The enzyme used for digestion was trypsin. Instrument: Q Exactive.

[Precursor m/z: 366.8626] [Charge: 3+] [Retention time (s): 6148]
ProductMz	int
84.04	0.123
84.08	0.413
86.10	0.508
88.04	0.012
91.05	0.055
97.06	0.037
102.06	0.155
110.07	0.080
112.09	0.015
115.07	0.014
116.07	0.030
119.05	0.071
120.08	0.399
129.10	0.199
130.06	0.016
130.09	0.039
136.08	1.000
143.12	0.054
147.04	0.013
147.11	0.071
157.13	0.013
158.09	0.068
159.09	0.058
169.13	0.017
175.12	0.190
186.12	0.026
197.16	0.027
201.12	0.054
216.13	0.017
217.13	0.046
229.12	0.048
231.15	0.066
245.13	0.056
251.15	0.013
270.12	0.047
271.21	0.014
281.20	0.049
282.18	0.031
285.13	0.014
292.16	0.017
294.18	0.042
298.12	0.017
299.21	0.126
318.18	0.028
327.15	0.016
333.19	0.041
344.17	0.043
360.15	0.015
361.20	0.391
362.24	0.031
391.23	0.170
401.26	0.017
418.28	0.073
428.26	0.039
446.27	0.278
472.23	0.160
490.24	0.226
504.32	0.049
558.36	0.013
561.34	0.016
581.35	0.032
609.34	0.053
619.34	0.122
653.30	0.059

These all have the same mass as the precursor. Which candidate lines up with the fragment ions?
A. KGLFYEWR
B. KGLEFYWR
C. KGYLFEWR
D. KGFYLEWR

A, namely KGLFYEWR. The b and y ions that match come to 8 for A, 4 for B, 5 for C and 6 for D.

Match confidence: 99%
Assignments:
- 136.08: imm Y
- 86.10: imm L/I
- 84.08: imm K-17
- 120.08: imm F
- 361.20: y2
- 446.27: b4
- 490.24: y3
- 175.12: y1
- 472.23: y3-18
- 102.06: imm E
- 299.21: b3
- 84.04: imm E-18
- 418.28: a4
- 158.09: y1-17
- 653.30: y4
- 159.09: imm W
- 609.34: b5
- 281.20: b3-18
- 344.17: y2-17
- 428.26: b4-18
- 581.35: a5
- 282.18: b3-17
- 318.18: GLF internal
- 186.12: b2
- 112.09: imm R-17
- 271.21: a3